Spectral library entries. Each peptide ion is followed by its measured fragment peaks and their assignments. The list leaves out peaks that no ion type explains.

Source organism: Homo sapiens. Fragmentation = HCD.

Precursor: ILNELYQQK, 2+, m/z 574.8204
(129.103,6) <y1-H2O>
(136.076,19) <Y immonium>
(147.113,4) <y1>
(199.181,87) <a2>
(227.175,39) <b2>
(228.134,10) <LN internal>
(244.093,12) <NE internal>
(257.125,4) <QQ internal>
(257.161,5) <y2-H2O>
(258.145,11) <y2-NH3>
(292.129,6) <YQ internal>
(357.175,37) <LNE internal>
(385.222,17) <y3-H2O>
(386.204,19) <y3-NH3>
(403.233,5) <y3>
(520.244,6) <NELY internal>
(566.296,37) <y4>
(679.379,37) <y5>
(808.419,21) <y6>
(905.442,21) <y7-NH3>
(922.468,100) <y7>
(1035.551,32) <y8>
ID confidence: firm